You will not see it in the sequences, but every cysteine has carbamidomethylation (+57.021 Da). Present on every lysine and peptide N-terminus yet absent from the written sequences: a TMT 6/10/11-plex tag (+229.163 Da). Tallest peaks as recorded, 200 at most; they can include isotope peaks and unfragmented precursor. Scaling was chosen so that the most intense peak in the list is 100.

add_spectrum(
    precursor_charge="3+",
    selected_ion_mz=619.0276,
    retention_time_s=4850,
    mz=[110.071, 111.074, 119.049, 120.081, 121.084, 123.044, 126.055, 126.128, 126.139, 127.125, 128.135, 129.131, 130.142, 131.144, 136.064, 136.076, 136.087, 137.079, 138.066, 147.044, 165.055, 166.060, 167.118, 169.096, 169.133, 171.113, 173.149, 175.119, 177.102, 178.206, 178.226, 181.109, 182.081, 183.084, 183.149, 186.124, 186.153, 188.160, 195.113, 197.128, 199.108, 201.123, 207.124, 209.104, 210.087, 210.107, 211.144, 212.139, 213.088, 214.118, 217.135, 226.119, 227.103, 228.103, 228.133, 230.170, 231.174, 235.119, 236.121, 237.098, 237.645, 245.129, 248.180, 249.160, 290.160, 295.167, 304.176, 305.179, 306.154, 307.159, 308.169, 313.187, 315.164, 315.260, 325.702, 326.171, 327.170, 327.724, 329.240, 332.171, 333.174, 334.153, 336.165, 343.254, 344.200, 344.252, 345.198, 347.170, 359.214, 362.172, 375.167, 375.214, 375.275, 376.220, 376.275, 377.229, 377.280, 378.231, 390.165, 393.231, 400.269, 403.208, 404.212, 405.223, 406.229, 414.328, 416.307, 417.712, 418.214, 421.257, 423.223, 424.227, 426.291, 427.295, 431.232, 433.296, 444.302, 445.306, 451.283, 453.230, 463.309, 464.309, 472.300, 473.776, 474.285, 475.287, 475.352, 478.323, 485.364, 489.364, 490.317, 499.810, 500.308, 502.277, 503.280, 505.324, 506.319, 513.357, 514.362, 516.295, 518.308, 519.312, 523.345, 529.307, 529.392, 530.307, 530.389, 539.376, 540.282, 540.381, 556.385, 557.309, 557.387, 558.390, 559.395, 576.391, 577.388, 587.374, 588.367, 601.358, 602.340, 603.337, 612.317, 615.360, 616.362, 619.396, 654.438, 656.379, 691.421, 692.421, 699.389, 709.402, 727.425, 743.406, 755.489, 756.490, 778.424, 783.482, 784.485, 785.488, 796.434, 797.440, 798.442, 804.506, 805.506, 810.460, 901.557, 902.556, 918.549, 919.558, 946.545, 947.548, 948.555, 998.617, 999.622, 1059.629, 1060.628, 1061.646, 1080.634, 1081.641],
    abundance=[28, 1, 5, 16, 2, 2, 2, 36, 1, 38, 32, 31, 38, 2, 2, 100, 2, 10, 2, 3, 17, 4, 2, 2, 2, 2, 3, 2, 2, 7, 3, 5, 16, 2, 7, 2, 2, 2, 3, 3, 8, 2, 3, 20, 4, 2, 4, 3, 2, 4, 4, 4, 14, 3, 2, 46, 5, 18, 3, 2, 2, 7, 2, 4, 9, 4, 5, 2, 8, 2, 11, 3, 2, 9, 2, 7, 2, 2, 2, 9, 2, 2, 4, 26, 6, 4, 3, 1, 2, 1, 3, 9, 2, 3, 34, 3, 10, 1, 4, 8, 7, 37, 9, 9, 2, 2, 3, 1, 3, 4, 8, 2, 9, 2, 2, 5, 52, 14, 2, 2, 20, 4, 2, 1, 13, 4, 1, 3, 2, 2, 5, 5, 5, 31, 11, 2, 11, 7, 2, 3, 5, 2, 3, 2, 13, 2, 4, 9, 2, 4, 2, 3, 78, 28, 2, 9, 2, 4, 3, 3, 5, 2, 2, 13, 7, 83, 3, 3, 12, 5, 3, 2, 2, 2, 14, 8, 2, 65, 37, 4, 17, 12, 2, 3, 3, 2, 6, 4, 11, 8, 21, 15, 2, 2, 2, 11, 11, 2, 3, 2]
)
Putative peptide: LTLPEYLPPHAVIY [high]
PTMs: only the fixed ones
Chemical formula: C88[13C]4H140N17[15N]O22
Calculated mass: 1854.0494 Da
Bonds covered: 10 of 13
Protein match: NADH dehydrogenase [ubiquinone] 1 alpha subcomplex subunit 10, mitochondrial (Ndufa10, Q99LC3)
Position in protein: 193-206
Ions assigned: 136.08 immonium Y | 557.39 b3 | 783.48 b5 | 444.30 b2 | 230.17 cleaved tag | 127.13 tag reporter | 130.14 tag reporter | 784.49 b5 isotope | 403.21 PPHA internal | 126.13 tag reporter | 128.14 tag reporter | 502.28 PPHAV internal | 129.13 tag reporter | 110.07 immonium H | 558.39 b3 isotope | 343.25 b1 | 946.55 b6 | 209.10 HA internal | 235.12 PH internal | 796.43 y7 | 182.08 y1 | 947.55 b6 isotope | 755.49 a5 | 227.10 PE internal | 445.31 b2 isotope | 615.36 PPHAVI internal | 529.39 a3 | 797.44 y7 isotope | 308.17 HAV internal | 1059.63 b7 | 503.28 PPHAV internal isotope | 918.55 a6 | 1060.63 b7 isotope | 137.08 immonium Y isotope | 426.29 b2-H2O | 315.26 a1 | 405.22 PHAV internal | 404.21 PPHA internal isotope | 332.17 PPH internal | 539.38 b3-H2O | 919.56 a6 isotope | 199.11 PE-CO internal | 306.15 PHA internal | 756.49 a5 isotope | 183.15 LP-CO internal | 616.36 PPHAVI internal isotope | 231.17 cleaved tag isotope | 518.31 PHAVI internal | 181.11 HA-CO internal | 421.26 HAVI internal | 390.17 PEY internal | 211.14 LP internal | 785.49 b5 2nd isotope | 295.17 y2 | 540.38 b3-H2O isotope | 416.31 a2 | 654.44 b4 | 376.22 y3-H2O | 236.12 PH internal isotope | 195.11 PP internal | 207.12 PH-CO internal | 699.39 y6 | 559.40 b3 2nd isotope | 406.23 PHAV internal isotope | 948.56 b6 2nd isotope | 427.30 b2-H2O isotope | 167.12 PP-CO internal | 131.14 tag reporter | 307.16 PHA internal isotope | 798.44 y7 2nd isotope | 519.31 PHAVI internal isotope | 171.11 AV internal | 210.11 HA internal isotope | 183.08 y1 isotope | 333.17 PPH internal isotope | 111.07 immonium H isotope

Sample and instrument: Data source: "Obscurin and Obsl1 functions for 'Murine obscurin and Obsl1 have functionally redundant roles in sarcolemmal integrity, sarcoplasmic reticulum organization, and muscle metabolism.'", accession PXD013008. The sample under study is from Mus musculus. Recorded for this sample: run type: fraction series; material: tibialis anterior muscle. The peptides result from digestion with trypsin. Peptides were fragmented with HCD and the spectra were recorded on LTQ Orbitrap Elite.